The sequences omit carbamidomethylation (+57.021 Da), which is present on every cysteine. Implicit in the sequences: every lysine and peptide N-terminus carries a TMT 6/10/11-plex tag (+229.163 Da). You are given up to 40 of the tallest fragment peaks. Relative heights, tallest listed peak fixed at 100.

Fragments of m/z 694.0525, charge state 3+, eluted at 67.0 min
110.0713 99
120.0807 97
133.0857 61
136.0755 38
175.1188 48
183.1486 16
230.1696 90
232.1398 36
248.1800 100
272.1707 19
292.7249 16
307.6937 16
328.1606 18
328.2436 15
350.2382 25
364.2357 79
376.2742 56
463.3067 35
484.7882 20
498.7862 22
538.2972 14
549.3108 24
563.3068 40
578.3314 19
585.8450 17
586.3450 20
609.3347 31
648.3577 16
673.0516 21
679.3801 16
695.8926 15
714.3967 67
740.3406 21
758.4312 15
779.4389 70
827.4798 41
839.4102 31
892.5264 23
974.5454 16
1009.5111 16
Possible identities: {"LRDVVIGMGACTDSK": 0.90}
Mods: only the fixed ones | Chemical formula: C82[13C]8H156N22[15N]2O27S2 | Precursor mass error: +6.5 ppm | Explained intensity: 21% | Cleavages seen: 7 of 14 | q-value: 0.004 | Precursor neutral mass: 2079.136 Da | Residues the ladder does not order: L1-D3, V4-G9
Assigned peaks: 230.17 = whole tag, 307.69 = b3++, 376.27 = y1, 463.31 = y2, 578.33 = y3, 585.85 = b9++, 586.35 = b9++ isotope, 679.38 = y4, 839.41 = y5

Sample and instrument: enzyme=trypsin.